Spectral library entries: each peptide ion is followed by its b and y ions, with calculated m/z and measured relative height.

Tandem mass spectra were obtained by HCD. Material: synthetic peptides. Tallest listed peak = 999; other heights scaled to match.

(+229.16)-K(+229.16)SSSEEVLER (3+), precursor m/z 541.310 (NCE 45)
175.119 799 y1
294.218 50 b1++
304.162 60 y2
337.734 40 b2++
381.250 60 b3++
417.246 90 y3
424.766 90 b4++
489.287 430 b5++
516.314 180 y4
553.808 999 b6++
587.428 20 b1
603.343 250 b7++
645.357 110 y5
659.885 40 b8++
774.399 40 y6
861.431 60 y7
948.463 70 y8
1035.495 110 y9
1106.609 60 b6

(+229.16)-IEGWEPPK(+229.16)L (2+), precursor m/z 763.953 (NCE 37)
342.236 20 y4++
343.254 220 b1
472.297 220 b2
489.360 70 y2
529.318 140 b3
586.413 180 y3
683.465 999 y4
698.405 90 b8++
715.398 180 b4
812.508 70 y5
844.440 450 b5
941.493 40 b6
998.587 10 y6
1055.609 70 y7
1184.651 70 y8

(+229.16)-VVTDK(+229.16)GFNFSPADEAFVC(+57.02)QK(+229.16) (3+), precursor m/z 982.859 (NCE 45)
329.239 999 b1
376.276 589 y1
428.307 470 b2
501.323 70 b5++
504.334 320 y2
529.355 170 b3
529.834 120 b6++
603.368 140 b7++
644.382 779 b4
660.390 450 b8++
664.365 689 y3
733.924 150 b9++
763.433 390 y4
777.440 150 b10++
825.966 10 b11++
861.485 20 b12++
910.502 260 y5
918.998 160 b13++
981.539 130 y6
983.520 60 b14++
1001.640 60 b5
1019.038 10 b15++
1058.661 70 b6
1092.573 40 b16++
1110.582 130 y7
1205.729 40 b7
1225.608 60 y8
1296.646 20 y9
1319.772 90 b8
1393.698 50 y10
1466.841 20 b9
1480.730 10 y11
1553.873 10 b10

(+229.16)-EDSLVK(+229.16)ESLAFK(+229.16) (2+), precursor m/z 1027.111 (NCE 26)
359.213 90 b1
376.276 500 y1
474.240 270 b2
523.344 250 y2
594.381 130 y3
640.903 70 y7++
674.356 80 b4
765.943 70 b10++
773.424 140 b5
790.495 999 y10++
794.497 130 y5
839.477 190 b11++
848.008 260 y11++
923.540 180 y6
1130.682 80 b6
1259.725 170 b7
1280.798 110 y7
1346.757 70 b8
1459.841 70 b9
1530.878 140 b10
1579.982 170 y10
1677.946 170 b11

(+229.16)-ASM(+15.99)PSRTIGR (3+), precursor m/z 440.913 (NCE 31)
175.119 874 y1
232.140 250 y2
301.207 187 b1
301.690 125 y5++
345.224 375 y3
388.239 812 b2
393.733 312 y7++
438.234 125 b6++
446.272 999 y4
488.758 125 b7++
510.766 125 y9++
535.275 624 b3
545.300 125 b8++
573.811 312 b9++
719.360 62 b5

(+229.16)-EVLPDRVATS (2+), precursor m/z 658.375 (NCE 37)
359.213 470 b1
373.196 10 y7++
458.281 519 b2
533.304 999 y5
571.365 649 b3
648.331 40 y6
668.418 20 b4
745.384 420 y7
783.445 929 b5
858.468 230 y8
957.536 280 y9

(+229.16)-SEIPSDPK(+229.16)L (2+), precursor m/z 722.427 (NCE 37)
317.202 60 b1
446.245 450 b2
559.329 290 b3
586.413 999 y3
656.382 20 b4
656.879 30 b8++
701.440 20 y4
743.414 20 b5
788.472 10 y5
858.441 559 b6
885.524 250 y6
998.608 30 y7
1127.651 10 y8

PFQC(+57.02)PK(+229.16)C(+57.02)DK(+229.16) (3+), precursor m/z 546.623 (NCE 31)
245.128 190 b2
373.187 170 b3
376.276 150 y1
491.303 40 y2
494.268 30 b6++
504.799 50 y4++
533.218 50 b4
553.326 999 y5++
574.283 10 b7++
631.797 10 b8++
633.341 639 y6++
651.333 60 y3
697.370 549 y7++
770.904 310 y8++

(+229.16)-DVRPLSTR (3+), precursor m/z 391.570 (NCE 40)
175.119 559 y1
276.167 40 y2
287.171 80 y5++
300.687 100 b3++
345.197 999 b1
349.213 30 b4++
363.199 210 y3
365.222 30 y6++
405.755 60 b5++
414.756 759 y7++
444.266 160 b2
449.271 20 b6++
476.283 140 y4
499.795 10 b7++
573.336 569 y5

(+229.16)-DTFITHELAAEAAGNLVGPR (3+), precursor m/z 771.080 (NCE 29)
175.119 20 y1
272.172 20 y2
329.193 90 y3
345.197 10 b1
428.262 30 y4
446.245 10 b2
472.756 260 b6++
537.277 999 b7++
541.346 20 y5
593.313 90 b3
593.819 569 b8++
629.337 579 b9++
655.389 30 y6
664.856 250 b10++
706.397 130 b4
712.410 210 y7
729.377 280 b11++
752.897 30 y15++
764.896 190 b12++
783.447 260 y8
800.414 80 b13++
807.445 260 b5
828.925 20 b14++
854.484 310 y9
885.947 40 b15++
942.489 40 b16++
944.504 40 b6
983.527 330 y10
992.023 40 b17++
1020.534 10 b18++
1054.564 430 y11
1073.547 30 b7
1125.601 390 y12
1238.685 250 y13
1367.728 100 y14

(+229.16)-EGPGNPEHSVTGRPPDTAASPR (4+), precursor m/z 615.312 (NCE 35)
175.119 50 y1
272.172 40 y2
359.213 100 b1
416.234 170 b2
430.241 20 y4
456.233 100 y9++
501.278 80 y5
513.287 10 b3
516.597 10 b13+++
516.934 250 y15+++
524.256 130 b8++
562.794 70 y11++
567.773 90 b9++
570.308 200 b4
592.299 100 y17+++
602.326 300 y6
613.318 250 y12++
617.307 10 b10++
619.641 40 b16+++
630.314 10 y18+++
662.852 320 y13++
667.831 10 b11++
684.351 999 b5
700.679 40 y21+++
706.368 959 y14++
717.353 20 y7
774.392 10 b13++
774.898 619 y15++
781.404 20 b6
814.405 40 y8
839.419 100 y16++
887.945 110 y17++
910.447 430 b7
911.458 410 y9
1050.515 10 y21++

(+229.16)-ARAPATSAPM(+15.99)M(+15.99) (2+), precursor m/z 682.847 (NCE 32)
166.053 120 y1
301.207 20 b1
313.089 110 y2
348.721 10 b5++
399.245 20 b6++
410.141 889 y3
442.761 80 b7++
457.308 50 b2
478.280 390 b8++
481.179 60 y4
526.806 290 b9++
528.346 50 b3
600.324 370 b10++
696.435 40 b5
797.483 60 b6
884.515 150 b7
955.552 999 b8
1199.640 30 b10